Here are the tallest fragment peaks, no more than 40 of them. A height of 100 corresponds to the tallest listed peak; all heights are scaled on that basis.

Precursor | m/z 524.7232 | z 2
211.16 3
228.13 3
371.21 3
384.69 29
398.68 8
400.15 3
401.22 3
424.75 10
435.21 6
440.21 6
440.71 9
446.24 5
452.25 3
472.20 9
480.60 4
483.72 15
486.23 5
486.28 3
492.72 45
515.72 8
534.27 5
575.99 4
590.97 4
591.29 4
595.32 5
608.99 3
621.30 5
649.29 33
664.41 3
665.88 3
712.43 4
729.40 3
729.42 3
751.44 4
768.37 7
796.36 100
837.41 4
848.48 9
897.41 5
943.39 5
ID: DVRDYFM[+15.9949]S
Match probability: 0.98
Other contenders: none in contention
PTMs: oxidation on M7
Molecular formula: C45H65N11O16S
Monoisotopic mass: 1047.4331 Da
Error: -1.2 ppm
Share of listed intensity explained: 59%
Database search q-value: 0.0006
From protein: Hemopexin (HPX, Q3SZV7)
Residues: 224-231
Taxon: Bos taurus
Observed mass: 1047.432 Da
Specificity: one end was not made by the enzyme
Ion assignments:
211.16 3 unknown
228.13 3 unknown
371.21 3 b3
384.69 29 unknown
398.68 8 b6^2+
400.15 3 y3
401.22 3 unknown
424.75 10 unknown
435.21 6 unknown
440.21 6 unknown
440.71 9 unknown
446.24 5 unknown
452.25 3 unknown
472.20 9 b7^2+
480.60 4 unknown
483.72 15 unknown
486.23 5 b4
486.28 3 unknown
492.72 45 p-64^2+
515.72 8 p-18^2+
534.27 5 unknown
575.99 4 unknown
590.97 4 unknown
591.29 4 unknown
595.32 5 unknown
608.99 3 unknown
621.30 5 a5
649.29 33 b5
664.41 3 unknown
665.88 3 unknown
712.43 4 unknown
729.40 3 unknown
729.42 3 unknown
751.44 4 unknown
768.37 7 a6
796.36 100 b6
837.41 4 unknown
848.48 9 unknown
897.41 5 unknown
943.39 5 b7

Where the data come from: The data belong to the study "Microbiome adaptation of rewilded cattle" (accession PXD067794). The origin of the sample is Bos taurus. The study examines the gut microbiome of a herd of rewilded cattle foraging on forest plants, grasses and seaweeds, using metagenomics, metaproteomics and plant DNA sequencing. Faecal samples from one collection period were analysed by metaproteomics to see which forages are digested and how microbial functions look. Sample conditions: material: feces; setting: rewilded free-ranging herd, forest and coastal foraging; extract: microbial cell protein, in-gel tryptic digest. Enzyme used for proteolysis: trypsin. MS used: timsTOF Pro.